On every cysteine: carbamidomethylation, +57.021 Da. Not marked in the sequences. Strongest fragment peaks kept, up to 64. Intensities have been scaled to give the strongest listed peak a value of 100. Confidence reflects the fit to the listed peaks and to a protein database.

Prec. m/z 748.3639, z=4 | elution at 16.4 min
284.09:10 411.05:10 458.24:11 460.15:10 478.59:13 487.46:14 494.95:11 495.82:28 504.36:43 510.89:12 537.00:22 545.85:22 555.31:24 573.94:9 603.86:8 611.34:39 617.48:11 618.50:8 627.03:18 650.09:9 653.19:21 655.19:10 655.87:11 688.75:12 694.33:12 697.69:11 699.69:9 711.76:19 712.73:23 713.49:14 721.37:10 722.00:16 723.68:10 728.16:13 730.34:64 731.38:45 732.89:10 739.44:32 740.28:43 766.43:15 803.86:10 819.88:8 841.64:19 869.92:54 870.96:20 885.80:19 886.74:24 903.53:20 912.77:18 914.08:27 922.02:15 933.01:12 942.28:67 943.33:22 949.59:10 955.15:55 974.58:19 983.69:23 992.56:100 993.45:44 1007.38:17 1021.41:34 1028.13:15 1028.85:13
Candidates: {"KGPKPADNQATGSGSTASDAKPSGQDTSTTK": "fairly confident"}
Modifications: none | Formula: C120H200N38O51 | Precursor mass error: +1.3 ppm | Bond coverage: 8 of 30 | Observed mass: 2989.426 Da
Explained peaks: {"992.56": "y21^2", "942.28": "y20^2", "955.15": "y30^3", "869.92": "y18^2", "504.36": "b10^2", "1021.41": "y10", "841.64": "y17^2", "627.03": "b13^2", "1028.13": "y22^2", "694.33": "b7", "603.86": "y19-NH3^3"}

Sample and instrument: The peptides result from digestion with trypsin. Fragmentation method: CID. MS2 resolution: low (0.5 m/z tolerance).